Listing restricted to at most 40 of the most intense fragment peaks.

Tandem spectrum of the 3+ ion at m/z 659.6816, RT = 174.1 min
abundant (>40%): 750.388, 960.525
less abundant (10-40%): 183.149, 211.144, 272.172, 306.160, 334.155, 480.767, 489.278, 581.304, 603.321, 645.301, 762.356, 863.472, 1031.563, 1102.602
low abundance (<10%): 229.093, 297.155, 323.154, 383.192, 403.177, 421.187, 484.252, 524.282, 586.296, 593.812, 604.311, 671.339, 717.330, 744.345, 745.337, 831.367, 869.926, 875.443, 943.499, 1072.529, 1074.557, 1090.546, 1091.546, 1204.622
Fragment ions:
y(5)	489.278
y(6) +N	603.321
y(7) +F	750.388
y(8) +I	863.472
y(9) +P	960.525
y(9) 2+	480.767
y(10) +A	1031.563
y(11) +A	1102.602
b(2) +FW	334.155
b(3) +S	421.187
b(7)	762.356
b(8) +I	875.443
y(6)-NH3	586.296
y(9)-NH3	943.499
b(3)-H2O	403.177
b(7)-H2O	744.345
b(7)-NH3	745.337
a(2)	306.160
int(PI-CO)	183.149
int(PI)	211.144
int(GGN)	229.093
Call: FWSIGGNIAAPIFNGGSLR
P(correct): 99%
Could also be: none
Matched intensity: 76%
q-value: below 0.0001
Taxon: Chlorobaculum tepidum
Precursor neutral mass: 1976.023 Da
Order not shown by the fragments: F1-W2, I4-N7, G15-R19

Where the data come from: Origin (species): Chlorobaculum tepidum TLS. Conditions of this sample: material: whole cell lysate; time: 40 hours post incubation. Proteolysis was carried out with trypsin. Fragmented using HCD.